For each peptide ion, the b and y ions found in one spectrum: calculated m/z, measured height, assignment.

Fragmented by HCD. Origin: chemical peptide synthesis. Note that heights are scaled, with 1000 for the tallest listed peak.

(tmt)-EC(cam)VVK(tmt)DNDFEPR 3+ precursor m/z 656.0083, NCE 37
(272.17,1000) = y(2)+
(709.87,720) = b(8)++
(847.93,340) = b(10)++
(548.28,330) = y(4)+
(595.34,220) = b(6)++
(175.12,200) = y(1)+
(777.35,150) = y(6)+
(783.41,120) = b(9)++
(519.24,100) = b(2)+
(618.31,100) = b(3)+
(359.21,90) = b(1)+
(717.38,80) = b(4)+
(896.45,70) = b(11)++
(537.82,60) = b(5)++
(804.41,60) = y(11)++
(652.36,50) = b(7)++
(892.38,40) = y(7)+
(674.86,30) = y(9)++
(401.21,20) = y(3)+
(625.32,20) = y(8)++
(724.39,20) = y(10)++
(663.31,10) = y(5)+
(1249.64,10) = y(8)+
(1348.71,10) = y(9)+

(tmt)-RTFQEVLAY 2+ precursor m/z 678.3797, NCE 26
(587.84,1000) = b(8)++
(552.32,840) = b(7)++
(495.78,310) = b(6)++
(446.25,150) = b(5)++
(990.56,120) = b(6)+
(1103.64,110) = b(7)+
(253.12,100) = y(2)+
(182.08,70) = y(1)+
(891.49,60) = b(5)+
(1174.68,50) = b(8)+
(366.20,20) = y(3)+
(381.73,20) = b(4)++
(386.27,10) = b(1)+
(762.45,10) = b(4)+

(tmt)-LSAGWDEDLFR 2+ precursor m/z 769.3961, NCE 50
(175.12,1000) = y(1)+
(435.27,460) = y(3)+
(343.25,410) = b(1)+
(430.29,360) = b(2)+
(558.34,280) = b(4)+
(501.32,180) = b(3)+
(322.19,160) = y(2)+
(859.45,80) = b(6)+
(679.34,70) = y(5)+
(550.30,60) = y(4)+
(744.42,30) = b(5)+
(1103.52,20) = b(8)+
(794.37,10) = y(6)+

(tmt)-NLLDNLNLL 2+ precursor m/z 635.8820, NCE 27
(799.45,1000) = b(5)+
(1026.58,980) = b(7)+
(245.19,490) = y(2)+
(912.54,490) = b(6)+
(359.23,60) = y(3)+
(132.10,30) = y(1)+
(344.21,30) = b(1)+
(1139.66,30) = b(8)+

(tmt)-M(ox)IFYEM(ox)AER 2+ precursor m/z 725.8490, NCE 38
(175.12,1000) = y(1)+
(377.21,210) = b(1)+
(375.20,190) = y(3)+
(637.36,130) = b(3)+
(490.29,100) = b(2)+
(304.16,80) = y(2)+
(800.42,70) = b(4)+
(929.46,70) = b(5)+
(522.23,60) = y(4)+
(814.34,20) = y(6)+
(961.41,20) = y(7)+
(1074.49,20) = y(8)+
(1147.54,20) = b(7)+
(1076.50,10) = b(6)+

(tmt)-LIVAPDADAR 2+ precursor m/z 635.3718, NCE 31
(246.16,1000) = y(2)+
(1024.59,450) = b(8)+
(626.44,310) = b(4)+
(432.22,220) = y(4)+
(343.25,200) = b(1)+
(456.34,200) = b(2)+
(555.41,200) = b(3)+
(838.52,190) = b(6)+
(927.49,150) = y(9)+
(814.41,130) = y(8)+
(715.34,70) = y(7)+
(175.12,60) = y(1)+
(644.30,60) = y(6)+
(1095.62,30) = b(9)+
(909.56,20) = b(7)+

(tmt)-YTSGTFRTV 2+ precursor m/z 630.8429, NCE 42
(581.31,1000) = b(3)+
(739.38,460) = b(5)+
(393.23,440) = b(1)+
(638.33,330) = b(4)+
(219.13,270) = y(2)+
(494.28,200) = b(2)+
(868.45,190) = y(8)+
(521.78,180) = b(7)++
(886.45,110) = b(6)+
(767.40,100) = y(7)+
(375.24,80) = y(3)+
(118.09,70) = y(1)+
(572.30,70) = b(8)++
(680.37,60) = y(6)+
(623.35,20) = y(5)+

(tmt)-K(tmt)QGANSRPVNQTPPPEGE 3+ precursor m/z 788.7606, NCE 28
(870.50,1000) = b(12)++
(625.28,630) = y(6)+
(528.23,150) = y(5)+
(819.98,80) = b(11)++
(431.18,40) = y(4)+
(600.86,40) = b(7)++
(698.92,40) = b(9)++
(1080.60,40) = b(16)++
(205.08,30) = y(2)+
(919.03,30) = b(13)++
(726.33,20) = y(7)+
(755.95,20) = b(10)++
(422.28,10) = b(4)++
(967.55,10) = b(14)++

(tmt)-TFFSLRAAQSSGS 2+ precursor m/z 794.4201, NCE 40
(712.39,1000) = b(4)+
(331.22,970) = b(1)+
(625.35,710) = b(3)+
(478.29,600) = b(2)+
(491.29,440) = b(6)++
(825.47,420) = b(5)+
(1257.62,400) = y(12)+
(713.39,340) = b(11)++
(626.36,330) = b(9)++
(1110.55,330) = y(11)+
(963.49,230) = y(10)+
(163.07,210) = y(2)+
(763.37,180) = y(8)+
(876.45,180) = y(9)+
(669.87,130) = b(10)++
(741.90,110) = b(12)++
(337.14,100) = y(4)+
(106.05,90) = y(1)+
(526.81,80) = b(7)++
(562.33,70) = b(8)++
(250.10,60) = y(3)+
(465.19,60) = y(5)+
(1123.65,60) = b(8)+
(981.57,40) = b(6)+

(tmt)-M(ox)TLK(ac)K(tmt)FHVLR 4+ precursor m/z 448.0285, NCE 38
(387.27,1000) = y(3)+
(524.33,950) = y(4)+
(514.83,730) = y(6)++
(437.95,580) = y(8)+++
(175.12,560) = y(1)+
(262.67,450) = y(4)++
(288.20,440) = y(2)+
(671.40,410) = y(5)+
(599.88,400) = y(7)++
(478.25,210) = b(2)+
(400.26,180) = y(7)+++
(559.85,160) = b(5)++
(471.64,150) = y(9)+++
(656.43,150) = y(8)++
(336.20,110) = y(5)++
(591.34,110) = b(3)+
(706.95,110) = y(9)++
(377.21,80) = b(1)+
(343.56,60) = y(6)+++
(633.39,50) = b(6)++
(194.14,20) = y(3)++